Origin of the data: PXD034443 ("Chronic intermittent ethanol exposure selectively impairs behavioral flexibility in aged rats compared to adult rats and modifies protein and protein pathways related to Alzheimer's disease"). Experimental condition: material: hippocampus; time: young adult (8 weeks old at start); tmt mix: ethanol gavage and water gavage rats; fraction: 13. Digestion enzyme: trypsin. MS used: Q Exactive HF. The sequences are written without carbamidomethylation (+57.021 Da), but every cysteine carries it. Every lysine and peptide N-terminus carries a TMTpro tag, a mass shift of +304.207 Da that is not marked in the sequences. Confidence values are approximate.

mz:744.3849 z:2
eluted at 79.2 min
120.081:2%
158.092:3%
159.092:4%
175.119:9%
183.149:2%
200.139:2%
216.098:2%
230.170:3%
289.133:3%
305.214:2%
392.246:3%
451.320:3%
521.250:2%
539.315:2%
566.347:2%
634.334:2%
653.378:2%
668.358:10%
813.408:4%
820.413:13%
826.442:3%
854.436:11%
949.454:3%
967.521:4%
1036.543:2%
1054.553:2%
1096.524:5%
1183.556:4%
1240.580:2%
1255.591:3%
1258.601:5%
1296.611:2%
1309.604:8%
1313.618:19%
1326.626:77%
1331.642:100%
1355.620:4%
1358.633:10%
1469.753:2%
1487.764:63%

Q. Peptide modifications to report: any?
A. No reportable modification.

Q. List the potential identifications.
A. SFEWLSQMR - 0.99

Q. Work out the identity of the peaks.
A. {"120.081": "Imm-F", "158.092": "y1-17", "159.092": "Imm-W", "175.119": "y1", "289.133": "y2-17", "305.214": "cleaved tag", "392.246": "b1", "521.250": "y4", "539.315": "b2", "634.334": "y5", "668.358": "b3", "820.413": "y6", "826.442": "a4", "854.436": "b4", "949.454": "y7", "967.521": "b5", "1036.543": "b6-18", "1054.553": "b6", "1096.524": "y8", "1487.764": "precursor"}